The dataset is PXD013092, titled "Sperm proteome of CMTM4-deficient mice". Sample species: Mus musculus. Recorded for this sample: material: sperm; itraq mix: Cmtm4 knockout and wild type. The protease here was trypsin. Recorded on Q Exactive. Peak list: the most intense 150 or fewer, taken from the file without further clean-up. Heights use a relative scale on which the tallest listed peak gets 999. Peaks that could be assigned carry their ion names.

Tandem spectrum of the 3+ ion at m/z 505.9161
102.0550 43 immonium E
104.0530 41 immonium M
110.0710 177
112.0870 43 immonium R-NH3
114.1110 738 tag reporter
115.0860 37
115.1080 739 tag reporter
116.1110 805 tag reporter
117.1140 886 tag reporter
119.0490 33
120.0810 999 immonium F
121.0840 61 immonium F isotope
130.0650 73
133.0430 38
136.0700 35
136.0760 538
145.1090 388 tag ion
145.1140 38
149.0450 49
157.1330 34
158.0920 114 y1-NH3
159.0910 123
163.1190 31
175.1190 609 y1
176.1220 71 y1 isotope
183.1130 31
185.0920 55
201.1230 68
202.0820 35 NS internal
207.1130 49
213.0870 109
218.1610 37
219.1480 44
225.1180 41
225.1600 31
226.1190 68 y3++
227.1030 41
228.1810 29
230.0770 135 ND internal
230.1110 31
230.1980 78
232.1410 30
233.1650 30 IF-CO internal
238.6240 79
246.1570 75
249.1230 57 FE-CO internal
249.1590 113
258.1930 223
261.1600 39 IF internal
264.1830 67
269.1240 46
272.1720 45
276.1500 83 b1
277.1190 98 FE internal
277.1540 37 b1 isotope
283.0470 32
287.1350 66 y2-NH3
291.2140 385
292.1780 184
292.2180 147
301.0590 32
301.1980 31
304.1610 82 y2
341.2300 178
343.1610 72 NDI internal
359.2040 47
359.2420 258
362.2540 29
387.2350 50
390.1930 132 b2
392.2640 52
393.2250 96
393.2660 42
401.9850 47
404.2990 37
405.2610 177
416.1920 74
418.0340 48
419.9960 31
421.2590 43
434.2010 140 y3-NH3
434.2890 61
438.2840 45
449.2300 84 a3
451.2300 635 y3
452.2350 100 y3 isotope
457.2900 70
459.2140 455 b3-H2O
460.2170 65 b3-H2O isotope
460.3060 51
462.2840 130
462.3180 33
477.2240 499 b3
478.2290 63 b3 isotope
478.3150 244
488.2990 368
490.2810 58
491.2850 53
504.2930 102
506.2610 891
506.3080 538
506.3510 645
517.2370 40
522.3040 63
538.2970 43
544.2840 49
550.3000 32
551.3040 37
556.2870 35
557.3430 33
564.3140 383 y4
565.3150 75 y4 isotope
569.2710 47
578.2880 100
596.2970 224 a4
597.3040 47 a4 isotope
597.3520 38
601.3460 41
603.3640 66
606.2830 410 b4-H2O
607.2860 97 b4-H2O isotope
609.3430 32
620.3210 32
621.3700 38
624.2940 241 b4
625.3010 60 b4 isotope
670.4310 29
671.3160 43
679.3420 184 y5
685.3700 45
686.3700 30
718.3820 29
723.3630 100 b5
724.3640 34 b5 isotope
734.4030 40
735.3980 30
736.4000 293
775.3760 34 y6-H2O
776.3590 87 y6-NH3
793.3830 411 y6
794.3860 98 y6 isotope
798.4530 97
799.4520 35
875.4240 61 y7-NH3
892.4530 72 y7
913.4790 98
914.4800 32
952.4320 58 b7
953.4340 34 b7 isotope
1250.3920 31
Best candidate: (itraq4)-MNSFVNDIFER (0.99)
Mods: an iTRAQ 4-plex tag on the N-terminus | Chemical formula: C64[13C]3H102N17[15N]O20S | Error: -3.0 ppm | Neutral mass: 1514.726 Da | Cleavage: one end was not made by the enzyme | Order taken from the database: none